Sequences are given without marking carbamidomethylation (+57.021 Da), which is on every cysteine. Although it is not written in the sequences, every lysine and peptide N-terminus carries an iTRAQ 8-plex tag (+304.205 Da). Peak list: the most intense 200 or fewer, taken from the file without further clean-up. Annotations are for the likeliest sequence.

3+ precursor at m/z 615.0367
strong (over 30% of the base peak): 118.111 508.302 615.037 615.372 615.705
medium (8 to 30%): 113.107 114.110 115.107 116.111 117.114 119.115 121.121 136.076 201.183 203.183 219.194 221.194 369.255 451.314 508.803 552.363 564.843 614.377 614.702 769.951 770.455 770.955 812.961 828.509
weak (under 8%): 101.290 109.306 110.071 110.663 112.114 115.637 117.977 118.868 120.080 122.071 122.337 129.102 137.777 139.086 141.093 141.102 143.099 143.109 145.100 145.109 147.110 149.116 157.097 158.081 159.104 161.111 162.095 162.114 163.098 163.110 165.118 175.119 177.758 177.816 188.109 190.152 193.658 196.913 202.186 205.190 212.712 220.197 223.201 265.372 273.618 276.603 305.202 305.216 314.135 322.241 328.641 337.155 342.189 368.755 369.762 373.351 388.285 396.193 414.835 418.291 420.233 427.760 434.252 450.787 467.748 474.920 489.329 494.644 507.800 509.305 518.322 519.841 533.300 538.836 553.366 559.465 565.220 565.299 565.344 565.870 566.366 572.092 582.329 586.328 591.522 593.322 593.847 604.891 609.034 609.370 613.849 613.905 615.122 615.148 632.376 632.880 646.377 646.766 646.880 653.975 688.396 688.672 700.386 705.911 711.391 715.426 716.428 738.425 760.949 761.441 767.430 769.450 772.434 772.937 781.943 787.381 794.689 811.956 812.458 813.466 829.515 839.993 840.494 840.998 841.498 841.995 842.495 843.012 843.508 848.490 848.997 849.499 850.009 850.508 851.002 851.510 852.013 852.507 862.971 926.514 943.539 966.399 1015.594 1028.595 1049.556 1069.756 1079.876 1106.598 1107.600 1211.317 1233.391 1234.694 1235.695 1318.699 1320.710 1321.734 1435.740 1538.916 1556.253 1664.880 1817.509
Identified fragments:
451.314,y1 +K
552.363,y2 +T
715.426,y3 +Y
828.509,y4 +L
943.539,y5 +D
1106.598,y6 +Y
369.255,b1^2 +K
450.787,b2^2 +Y
1015.594,b3 +D
508.302,b3^2
564.843,b4^2 +L
646.377,b5^2 +Y
926.514,y5-NH3
688.396,b6-NH3^2
609.034,prec-H2O^3
615.037,prec^3
136.076,imm(Y)
305.216,tag ion
113.107,reporter
114.110,reporter
115.107,reporter
116.111,reporter
117.114,reporter
118.111,reporter
119.115,reporter
121.121,reporter
369.762,b1^2 M+1
508.803,b3^2 M+1
509.305,b3^2 M+2
553.366,y2 M+1
565.344,b4^2 M+1
609.370,prec-H2O^3 M+1
615.372,prec^3 M+1
615.705,prec^3 M+2
646.880,b5^2 M+1
716.428,y3 M+1
829.515,y4 M+1
1107.600,y6 M+1
Possible peptides: {"KYDLYTK": "99%"}
Mods: only the fixed ones | Theoretical neutral mass: 1842.1019 Da | Precursor neutral mass: 1842.088 Da | Order not fixed by the main ion series: none

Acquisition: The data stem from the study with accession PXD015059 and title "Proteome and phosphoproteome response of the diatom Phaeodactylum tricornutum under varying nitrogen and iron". Taxon: Phaeodactylum tricornutum. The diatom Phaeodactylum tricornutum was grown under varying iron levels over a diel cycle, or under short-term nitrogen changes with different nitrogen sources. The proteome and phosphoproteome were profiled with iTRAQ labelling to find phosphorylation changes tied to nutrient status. The sample: material: cells; fraction: fraction 1. What were the spectra measured on? LTQ Orbitrap Velos.